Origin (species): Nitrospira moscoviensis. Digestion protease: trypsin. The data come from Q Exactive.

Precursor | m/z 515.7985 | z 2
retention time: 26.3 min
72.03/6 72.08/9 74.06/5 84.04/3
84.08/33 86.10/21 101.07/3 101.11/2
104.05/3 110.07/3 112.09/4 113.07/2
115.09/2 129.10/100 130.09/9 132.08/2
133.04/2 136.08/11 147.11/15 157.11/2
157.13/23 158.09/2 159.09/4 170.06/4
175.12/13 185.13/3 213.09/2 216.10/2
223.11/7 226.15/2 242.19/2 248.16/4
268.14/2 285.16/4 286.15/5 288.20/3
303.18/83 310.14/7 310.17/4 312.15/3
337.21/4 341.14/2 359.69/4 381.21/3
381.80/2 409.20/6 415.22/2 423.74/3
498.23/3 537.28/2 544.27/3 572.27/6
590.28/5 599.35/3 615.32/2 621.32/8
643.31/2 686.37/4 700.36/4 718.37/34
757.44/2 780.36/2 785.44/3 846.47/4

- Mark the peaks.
  V immonium at 72.08, K-NH3 immonium at 84.08, L/I immonium at 86.10, K immonium at 101.11, y1-H2O at 129.10, y1-NH3 at 130.09, Y immonium at 136.08, y1 at 147.11, a2 at 157.13, b2 at 185.13, internal PPD at 310.14, y2 at 310.17, internal PDV at 312.15, y6^2 at 359.69, y7-NH3^2 at 415.22, y7^2 at 423.74, internal PPDVY at 572.27, y5 at 621.32, y6-H2O at 700.36, y6 at 718.37, y7 at 846.47

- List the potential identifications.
  AIKPPDVYK, 99%